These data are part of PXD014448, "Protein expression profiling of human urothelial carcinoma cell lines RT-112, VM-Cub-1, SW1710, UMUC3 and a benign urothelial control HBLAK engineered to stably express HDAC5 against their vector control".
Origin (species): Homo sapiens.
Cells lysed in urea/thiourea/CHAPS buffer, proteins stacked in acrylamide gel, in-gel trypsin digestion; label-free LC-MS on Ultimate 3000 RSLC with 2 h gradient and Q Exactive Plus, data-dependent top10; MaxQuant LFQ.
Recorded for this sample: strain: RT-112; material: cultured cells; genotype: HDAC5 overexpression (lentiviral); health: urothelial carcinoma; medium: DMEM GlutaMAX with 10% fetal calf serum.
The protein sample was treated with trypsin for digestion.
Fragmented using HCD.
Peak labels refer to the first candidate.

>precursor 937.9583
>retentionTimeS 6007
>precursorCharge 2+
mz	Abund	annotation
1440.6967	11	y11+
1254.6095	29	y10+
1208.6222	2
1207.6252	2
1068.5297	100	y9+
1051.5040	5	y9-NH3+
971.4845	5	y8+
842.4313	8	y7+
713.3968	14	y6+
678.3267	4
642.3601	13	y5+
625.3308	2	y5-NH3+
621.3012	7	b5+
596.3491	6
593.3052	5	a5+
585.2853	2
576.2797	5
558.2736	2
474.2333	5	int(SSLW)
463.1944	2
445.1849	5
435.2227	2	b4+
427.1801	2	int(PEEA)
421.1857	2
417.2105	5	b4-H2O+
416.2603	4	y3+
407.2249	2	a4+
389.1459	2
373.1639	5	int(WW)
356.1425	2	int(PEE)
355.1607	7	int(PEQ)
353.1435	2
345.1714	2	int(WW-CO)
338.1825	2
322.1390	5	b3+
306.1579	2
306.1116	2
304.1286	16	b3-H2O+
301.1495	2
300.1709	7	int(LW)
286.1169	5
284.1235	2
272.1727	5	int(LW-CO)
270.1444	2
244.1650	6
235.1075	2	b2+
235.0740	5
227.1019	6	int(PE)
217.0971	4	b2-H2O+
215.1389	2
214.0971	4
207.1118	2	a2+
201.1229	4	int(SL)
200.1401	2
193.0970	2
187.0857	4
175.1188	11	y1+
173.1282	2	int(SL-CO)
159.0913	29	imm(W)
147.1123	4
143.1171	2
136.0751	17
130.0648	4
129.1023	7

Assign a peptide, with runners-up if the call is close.
FSSLWWPEEAPEQLR
Conf.: 99%
Alternative assignments: nothing close

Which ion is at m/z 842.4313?
m/z 842.4313 is due to y7+, that is, the last 7 residues (EAPEQLR), charge 1+.

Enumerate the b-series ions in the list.
b2, b3, b4 and b5.